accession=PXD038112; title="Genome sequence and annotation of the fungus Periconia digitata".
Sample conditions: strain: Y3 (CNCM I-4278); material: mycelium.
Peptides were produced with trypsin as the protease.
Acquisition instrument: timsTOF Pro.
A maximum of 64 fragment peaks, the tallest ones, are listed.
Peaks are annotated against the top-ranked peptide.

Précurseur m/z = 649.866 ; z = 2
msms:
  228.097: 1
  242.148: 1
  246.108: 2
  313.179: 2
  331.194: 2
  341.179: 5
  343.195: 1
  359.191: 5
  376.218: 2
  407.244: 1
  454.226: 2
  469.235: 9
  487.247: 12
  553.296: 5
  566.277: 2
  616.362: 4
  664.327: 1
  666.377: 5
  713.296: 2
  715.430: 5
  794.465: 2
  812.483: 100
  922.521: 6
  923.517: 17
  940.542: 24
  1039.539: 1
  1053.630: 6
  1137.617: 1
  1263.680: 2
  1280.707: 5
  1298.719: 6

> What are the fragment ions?
616.362	y5
715.430	y6 +V
812.483	y7 +P
940.542	y8 +Q
1053.630	y9 +L
246.108	b3 +SGT
359.191	b4 +L
487.247	b5 +Q
1039.539	b10
794.465	y7-H2O
922.521	y8-H2O
923.517	y8-NH3
228.097	b3-H2O
341.179	b4-H2O
469.235	b5-H2O
331.194	a4
1298.719	precursor
242.148	int LQ
343.195	int TLQ
454.226	int QPVE
553.296	int PVEQV
666.377	int PVEQVL

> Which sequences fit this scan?
SGTLQPVEQVLK - 0.99